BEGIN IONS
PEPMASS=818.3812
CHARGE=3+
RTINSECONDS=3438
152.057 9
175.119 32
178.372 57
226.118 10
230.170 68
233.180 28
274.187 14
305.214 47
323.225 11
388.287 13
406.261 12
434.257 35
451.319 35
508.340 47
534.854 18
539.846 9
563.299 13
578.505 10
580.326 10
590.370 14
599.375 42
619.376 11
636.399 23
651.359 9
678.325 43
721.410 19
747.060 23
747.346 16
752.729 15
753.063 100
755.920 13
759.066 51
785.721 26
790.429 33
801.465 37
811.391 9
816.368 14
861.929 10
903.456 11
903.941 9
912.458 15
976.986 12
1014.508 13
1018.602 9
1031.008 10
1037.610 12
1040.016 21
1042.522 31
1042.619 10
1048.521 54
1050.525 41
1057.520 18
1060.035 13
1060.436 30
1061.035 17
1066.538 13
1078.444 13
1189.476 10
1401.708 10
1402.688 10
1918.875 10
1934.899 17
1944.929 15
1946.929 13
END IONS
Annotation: y1 +K(+304.21) = 451.32 | y2 +G = 508.34 | y3 +Q = 636.40 | y4²⁺ +K(+304.21) = 534.85 | y5²⁺ +E = 599.38 | y7²⁺ +ED = 721.41 | b1 +(+304.21)-E = 434.26 | b2 +E = 563.30 | b3 +D = 678.33 | y3-NH3 = 619.38 | y5-H2O²⁺ = 590.37 | y8-H3PO4²⁺ = 755.92 | b4-H3PO4 = 747.35 | a1 = 406.26 | precursor-H3PO4³⁺ = 785.72 | tag ion = 305.21
Proposed peptide: (+304.21)-EEDS(+79.97)S(+79.97)EDEK(+304.21)QGK(+304.21) 99%
PTMs: a TMTpro tag on the N-terminus, phosphorylation on S4, phosphorylation on S5, a TMTpro tag on K9 and a TMTpro tag on K12 | Formula: C77[13C]21H162N18[15N]6O43P2 | Monoisotopic mass: 2452.1229 Da | Precursor mass error: -0.5 ppm | Source protein: Transcriptional regulator ATRX (Atrx, Q61687) | Taxon: Mus musculus | Stretches of unproven order: E6-D7

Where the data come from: Sample organism: Mus musculus. Cleaved with trypsin. Fragmentation: HCD; instrument: Orbitrap Fusion Lumos.